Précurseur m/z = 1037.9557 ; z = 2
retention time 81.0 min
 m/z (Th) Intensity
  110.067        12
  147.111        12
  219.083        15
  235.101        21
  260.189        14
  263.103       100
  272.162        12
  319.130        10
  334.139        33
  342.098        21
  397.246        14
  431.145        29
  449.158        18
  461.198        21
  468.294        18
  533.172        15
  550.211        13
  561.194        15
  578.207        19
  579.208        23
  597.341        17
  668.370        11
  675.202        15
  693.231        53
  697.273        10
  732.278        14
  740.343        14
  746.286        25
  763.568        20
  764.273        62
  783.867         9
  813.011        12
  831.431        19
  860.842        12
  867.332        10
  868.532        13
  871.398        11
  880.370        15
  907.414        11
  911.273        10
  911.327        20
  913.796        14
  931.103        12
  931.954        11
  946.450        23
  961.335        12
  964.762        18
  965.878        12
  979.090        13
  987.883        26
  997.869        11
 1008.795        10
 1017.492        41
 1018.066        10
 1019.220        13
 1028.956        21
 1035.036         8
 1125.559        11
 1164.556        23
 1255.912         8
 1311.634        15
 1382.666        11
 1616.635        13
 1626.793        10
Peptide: (fo)-YAADEDAFFADYAEAHLK - fairly high, 90%
Chemical formula: C95H127N21O32
Calculated monoisotopic mass: 2073.8956 Da
Share of listed intensity explained: 46%
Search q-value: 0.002
Annotated peaks:
- y1, 147.111
- b2, 263.103
- b3, 334.139
- y4, 468.294
- a5, 550.211
- b5, 578.207
- y5, 597.341
- y6, 668.370
- b6, 693.231
- y13-H2O++, 740.343
- b7, 764.273
- y7, 831.431
- y15++, 871.398
- b8, 911.327
- y8, 946.450
- y9, 1017.492
- prec-H2O++, 1028.956
- y10, 1164.556
- y11, 1311.634
- y12, 1382.666

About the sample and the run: The specimen is from Morus alba. Conditions of this sample: material: suspension culture cells; extract: total protein, phenol extraction, tryptic digest. Protease for the digest: trypsin. Fragmentation by CID; spectra measured on 6550 iFunnel Q-TOF LC/MS.